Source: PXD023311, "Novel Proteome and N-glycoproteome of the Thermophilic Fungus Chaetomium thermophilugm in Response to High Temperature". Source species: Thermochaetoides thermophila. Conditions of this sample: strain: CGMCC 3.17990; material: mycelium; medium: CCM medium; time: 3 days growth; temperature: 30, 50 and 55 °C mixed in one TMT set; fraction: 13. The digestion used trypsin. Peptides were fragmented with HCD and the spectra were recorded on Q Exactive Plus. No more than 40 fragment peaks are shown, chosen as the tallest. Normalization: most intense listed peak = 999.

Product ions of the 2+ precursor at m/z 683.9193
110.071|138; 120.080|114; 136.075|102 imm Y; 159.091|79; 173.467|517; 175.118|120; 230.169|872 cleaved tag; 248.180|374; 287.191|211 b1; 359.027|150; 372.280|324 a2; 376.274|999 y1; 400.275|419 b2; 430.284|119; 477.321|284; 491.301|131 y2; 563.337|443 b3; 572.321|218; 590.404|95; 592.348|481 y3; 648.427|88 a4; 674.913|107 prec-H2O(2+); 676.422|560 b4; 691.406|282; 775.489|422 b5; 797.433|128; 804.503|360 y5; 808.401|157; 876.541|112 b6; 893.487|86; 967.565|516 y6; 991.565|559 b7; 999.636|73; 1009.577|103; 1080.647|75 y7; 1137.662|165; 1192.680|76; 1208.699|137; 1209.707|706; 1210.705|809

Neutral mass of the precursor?
First m/z − 1.00728, then × 2: 1365.824 Da.

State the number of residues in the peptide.
It contains 8 residues.

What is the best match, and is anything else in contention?
(tmt)-GIYLVTDK(tmt)
Match probability: 0.99
Lower-ranked matches: none in contention